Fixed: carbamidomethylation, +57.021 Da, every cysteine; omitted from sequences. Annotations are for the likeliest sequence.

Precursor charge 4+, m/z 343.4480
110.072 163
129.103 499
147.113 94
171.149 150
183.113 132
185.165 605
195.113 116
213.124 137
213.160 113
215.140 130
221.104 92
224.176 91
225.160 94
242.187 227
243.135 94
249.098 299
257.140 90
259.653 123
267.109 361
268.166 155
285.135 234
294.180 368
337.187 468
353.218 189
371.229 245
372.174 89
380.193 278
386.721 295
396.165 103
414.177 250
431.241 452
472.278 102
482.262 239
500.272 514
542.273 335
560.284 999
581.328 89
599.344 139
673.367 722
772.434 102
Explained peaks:
m/z 147.11: y1
m/z 294.18: y2
m/z 431.24: y3
m/z 560.28: y4
m/z 673.37: y5
m/z 337.19: y5(2+)
m/z 772.43: y6
m/z 386.72: y6(2+)
m/z 242.19: b2
m/z 371.23: b3
m/z 500.27: b4
m/z 599.34: b5
m/z 129.10: y1-18
m/z 542.27: y4-18
m/z 224.18: b2-18
m/z 225.16: b2-17
m/z 353.22: b3-18
m/z 482.26: b4-18
m/z 581.33: b5-18
m/z 472.28: a4
m/z 185.17: internal-VI-28
m/z 213.16: internal-VI
m/z 215.14: internal-LE-28
m/z 243.14: internal-LE
m/z 249.10: internal-EH-18
m/z 257.14: internal-HF-28
m/z 267.11: internal-EH
m/z 285.14: internal-HF
m/z 372.17: internal-LEE
m/z 380.19: internal-IEH
m/z 396.17: internal-EHF-18
m/z 414.18: internal-EHF
m/z 110.07: Imm-H
ID: KLEEVVIEHFK [near certain, 99%]
Elemental formula: C64H103N15O18; Theoretical neutral mass: 1369.7606 Da; Precursor error: +1.7 ppm; Matched intensity: 91%; Backbone bonds with an ion: 9 of 10; Protein: Fanconi anemia group M protein (FANCM, Q8IYD8); Residues whose order the peaks leave open: K1-L2

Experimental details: This sample is of Homo sapiens origin. Proteolytic enzyme: trypsin. The method of fragmentation was HCD.